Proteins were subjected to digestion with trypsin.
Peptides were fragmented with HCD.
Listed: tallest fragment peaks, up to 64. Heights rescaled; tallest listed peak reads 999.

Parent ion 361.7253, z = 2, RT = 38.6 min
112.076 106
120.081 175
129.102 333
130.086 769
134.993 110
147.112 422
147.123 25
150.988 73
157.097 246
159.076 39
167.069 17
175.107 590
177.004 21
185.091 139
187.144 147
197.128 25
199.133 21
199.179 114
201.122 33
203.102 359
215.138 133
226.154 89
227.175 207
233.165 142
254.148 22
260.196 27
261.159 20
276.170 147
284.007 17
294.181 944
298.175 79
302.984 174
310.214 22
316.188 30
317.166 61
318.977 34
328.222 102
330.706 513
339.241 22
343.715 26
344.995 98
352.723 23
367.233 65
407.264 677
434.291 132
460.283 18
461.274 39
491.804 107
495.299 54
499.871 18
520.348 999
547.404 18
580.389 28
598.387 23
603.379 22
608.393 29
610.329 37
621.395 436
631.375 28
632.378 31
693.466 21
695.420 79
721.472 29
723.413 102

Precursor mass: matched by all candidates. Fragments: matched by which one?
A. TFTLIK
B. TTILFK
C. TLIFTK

(B)
The number of matched b and y ions is 3 for A, 7 for B and 4 for C.

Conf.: 99%
Marked peaks: 120.081 = immonium F, 129.102 = y1-H2O, 130.086 = y1-NH3, 147.112 = y1, 175.107 = a2, 185.091 = b2-H2O, 187.144 = TI-CO internal, 197.128 = TI-H2O internal, 199.179 = IL-CO internal, 203.102 = b2, 215.138 = TI internal, 227.175 = IL internal, 233.165 = LF-CO internal, 261.159 = LF internal, 276.170 = y2-H2O, 294.181 = y2, 298.175 = b3-H2O, 310.214 = TIL-H2O internal, 316.188 = b3, 328.222 = TIL internal, 352.723 = parent-H2O++, 407.264 = y3, 520.348 = y4, 603.379 = y5-H2O, 621.395 = y5